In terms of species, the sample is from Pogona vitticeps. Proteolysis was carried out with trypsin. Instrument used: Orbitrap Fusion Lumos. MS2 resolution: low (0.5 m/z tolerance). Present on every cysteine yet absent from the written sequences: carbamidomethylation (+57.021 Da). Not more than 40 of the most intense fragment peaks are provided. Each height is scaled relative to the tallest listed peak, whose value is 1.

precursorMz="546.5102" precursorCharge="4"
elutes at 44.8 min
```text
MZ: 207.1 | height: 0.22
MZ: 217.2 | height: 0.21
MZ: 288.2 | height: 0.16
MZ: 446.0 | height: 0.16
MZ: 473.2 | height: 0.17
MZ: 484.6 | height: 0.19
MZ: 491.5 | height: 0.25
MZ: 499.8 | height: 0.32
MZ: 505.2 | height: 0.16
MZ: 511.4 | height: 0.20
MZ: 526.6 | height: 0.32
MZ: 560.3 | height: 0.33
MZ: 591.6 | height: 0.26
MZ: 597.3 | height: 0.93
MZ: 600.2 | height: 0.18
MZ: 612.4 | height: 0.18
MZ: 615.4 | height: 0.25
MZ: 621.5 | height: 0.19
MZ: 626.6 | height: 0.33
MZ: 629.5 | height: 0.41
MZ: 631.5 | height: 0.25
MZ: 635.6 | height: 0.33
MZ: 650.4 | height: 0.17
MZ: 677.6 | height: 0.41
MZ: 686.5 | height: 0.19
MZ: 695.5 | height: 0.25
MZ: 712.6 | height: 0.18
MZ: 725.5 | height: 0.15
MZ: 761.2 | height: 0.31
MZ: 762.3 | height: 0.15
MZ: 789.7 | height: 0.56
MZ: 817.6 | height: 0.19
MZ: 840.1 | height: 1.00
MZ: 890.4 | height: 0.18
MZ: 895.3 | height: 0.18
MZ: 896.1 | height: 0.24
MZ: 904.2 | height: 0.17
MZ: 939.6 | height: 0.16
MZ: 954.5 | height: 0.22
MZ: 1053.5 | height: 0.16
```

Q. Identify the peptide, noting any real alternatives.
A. FSAAQTGMQAHVWRPGSSQH (high)

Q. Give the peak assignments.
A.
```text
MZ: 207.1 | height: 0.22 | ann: a2
MZ: 217.2 | height: 0.21 | ann: b2-H2O
MZ: 288.2 | height: 0.16 | ann: b3-H2O
MZ: 446.0 | height: 0.16 | ann: ?
MZ: 473.2 | height: 0.17 | ann: ?
MZ: 484.6 | height: 0.19 | ann: ?
MZ: 491.5 | height: 0.25 | ann: ?
MZ: 499.8 | height: 0.32 | ann: ?
MZ: 505.2 | height: 0.16 | ann: b5
MZ: 511.4 | height: 0.20 | ann: ?
MZ: 526.6 | height: 0.32 | ann: y14+++
MZ: 560.3 | height: 0.33 | ann: y15+++
MZ: 591.6 | height: 0.26 | ann: ?
MZ: 597.3 | height: 0.93 | ann: ?
MZ: 600.2 | height: 0.18 | ann: ?
MZ: 612.4 | height: 0.18 | ann: y6
MZ: 615.4 | height: 0.25 | ann: b12++
MZ: 621.5 | height: 0.19 | ann: ?
MZ: 626.6 | height: 0.33 | ann: y17+++
MZ: 629.5 | height: 0.41 | ann: ?
MZ: 631.5 | height: 0.25 | ann: y11++
MZ: 635.6 | height: 0.33 | ann: ?
MZ: 650.4 | height: 0.17 | ann: y18+++
MZ: 677.6 | height: 0.41 | ann: ?
MZ: 686.5 | height: 0.19 | ann: y12-H2O++
MZ: 695.5 | height: 0.25 | ann: y12++
MZ: 712.6 | height: 0.18 | ann: ?
MZ: 725.5 | height: 0.15 | ann: ?
MZ: 761.2 | height: 0.31 | ann: y13++
MZ: 762.3 | height: 0.15 | ann: ?
MZ: 789.7 | height: 0.56 | ann: y14++
MZ: 817.6 | height: 0.19 | ann: ?
MZ: 840.1 | height: 1.00 | ann: y15++
MZ: 890.4 | height: 0.18 | ann: ?
MZ: 895.3 | height: 0.18 | ann: ?
MZ: 896.1 | height: 0.24 | ann: ?
MZ: 904.2 | height: 0.17 | ann: y16++
MZ: 939.6 | height: 0.16 | ann: y17++
MZ: 954.5 | height: 0.22 | ann: y8
MZ: 1053.5 | height: 0.16 | ann: y9
```

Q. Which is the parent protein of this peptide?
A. Synaptopodin 2-like protein (SYNPO2L, A0A6J0TH30), residues 1054 to 1073.

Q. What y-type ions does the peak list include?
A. y6, y8, y9, y11, y12, y13, y14, y15, y16, y17 and y18.